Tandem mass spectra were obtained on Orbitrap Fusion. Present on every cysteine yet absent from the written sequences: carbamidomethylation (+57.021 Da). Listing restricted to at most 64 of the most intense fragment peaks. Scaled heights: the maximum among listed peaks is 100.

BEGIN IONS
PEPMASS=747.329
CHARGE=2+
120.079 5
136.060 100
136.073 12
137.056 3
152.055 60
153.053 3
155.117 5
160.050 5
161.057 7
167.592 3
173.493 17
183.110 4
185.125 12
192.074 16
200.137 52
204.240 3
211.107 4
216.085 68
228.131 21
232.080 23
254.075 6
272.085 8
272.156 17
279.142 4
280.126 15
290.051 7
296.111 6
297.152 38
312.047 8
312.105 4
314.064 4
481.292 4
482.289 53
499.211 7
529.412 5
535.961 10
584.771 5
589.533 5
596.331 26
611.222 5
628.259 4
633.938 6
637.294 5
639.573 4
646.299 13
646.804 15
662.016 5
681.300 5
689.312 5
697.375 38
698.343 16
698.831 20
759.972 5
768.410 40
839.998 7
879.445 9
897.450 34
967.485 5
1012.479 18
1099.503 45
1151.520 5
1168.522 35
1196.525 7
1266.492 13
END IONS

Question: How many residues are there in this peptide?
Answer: A total of 13 residues.

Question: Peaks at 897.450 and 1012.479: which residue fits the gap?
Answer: Peak-to-peak difference 115.029; matches aspartate (D), residue mass 115.027.

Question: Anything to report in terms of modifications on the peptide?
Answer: Yes, this peptide carries phosphorylation on S3 and a heavy SILAC label on R13.

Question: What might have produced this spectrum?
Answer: NLS[+79.9663]SDEATNPISR[+10.0083]
P(correct): 0.98

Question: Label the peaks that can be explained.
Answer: y1 at 185.125, a2 at 200.137, b2-NH3 at 211.107, b2 at 228.131, y2 at 272.156, b3-H3PO4 at 297.152, y4 at 482.289, b5-H3PO4 at 499.211, y11-H3PO4^2+ at 584.771, y5 at 596.331, y6 at 697.375, y7 at 768.410, y8-H2O at 879.445, y8 at 897.450, y9 at 1012.479, y10 at 1099.503, y11-H3PO4 at 1168.522, y11 at 1266.492